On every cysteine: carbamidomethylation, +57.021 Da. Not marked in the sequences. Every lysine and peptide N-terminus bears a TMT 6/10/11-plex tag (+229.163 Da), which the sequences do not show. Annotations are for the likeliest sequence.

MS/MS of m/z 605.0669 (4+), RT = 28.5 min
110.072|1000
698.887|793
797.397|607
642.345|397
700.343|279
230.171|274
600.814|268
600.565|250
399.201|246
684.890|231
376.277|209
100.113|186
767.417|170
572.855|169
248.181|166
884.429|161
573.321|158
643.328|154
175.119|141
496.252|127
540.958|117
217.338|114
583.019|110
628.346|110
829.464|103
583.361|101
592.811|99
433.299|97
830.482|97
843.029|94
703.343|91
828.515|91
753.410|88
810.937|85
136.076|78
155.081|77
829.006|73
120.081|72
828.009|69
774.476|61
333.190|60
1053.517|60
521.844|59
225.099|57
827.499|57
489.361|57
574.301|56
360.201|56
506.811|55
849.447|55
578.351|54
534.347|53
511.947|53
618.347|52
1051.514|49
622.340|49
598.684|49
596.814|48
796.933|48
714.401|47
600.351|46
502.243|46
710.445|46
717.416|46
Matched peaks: 175.119 is y1, 333.190 is y3, 496.252 is y4, 700.343 is y6, 797.397 is y7, 399.201 is y7²⁺, 884.429 is y8, 574.301 is b3, 703.343 is b4, 592.811 is b8²⁺, 642.345 is b9²⁺, 698.887 is b10²⁺, 767.417 is b11²⁺, 511.947 is b11³⁺, 810.937 is b12²⁺, 540.958 is b12³⁺, 502.243 is y9-H2O²⁺, 849.447 is y15-NH3²⁺, 600.565 is parent-H2O⁴⁺, 600.814 is parent-NH3⁴⁺, 155.081 is int PG, 225.099 is int HS, 110.072 is immonium H, 120.081 is immonium F, 136.076 is immonium Y, 230.171 is intact tag
Proposed peptide: SQEEERPVVIHSPGFYTGR
Reliability: very strong, 99%
Modifications: only the fixed ones
Molecular formula: C104[13C]4H166N29[15N]O33
Theoretical neutral mass: 2416.2338 Da
Mass error: +1.9 ppm
Explained intensity: 62%
Cleavages seen: 11 of 18
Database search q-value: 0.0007
Protein match: TNF receptor-associated factor 6 (Traf6, B5DF45)
Organism: Rattus norvegicus

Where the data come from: The sample under study is from Rattus norvegicus. Conditions of this sample: material: adenohypophysis; multiplexed conditions: negative control and GnRH (gonadorelin) treated. The proteins were cleaved with trypsin. The instrument in this experiment was Q Exactive HF; ions were fragmented by HCD.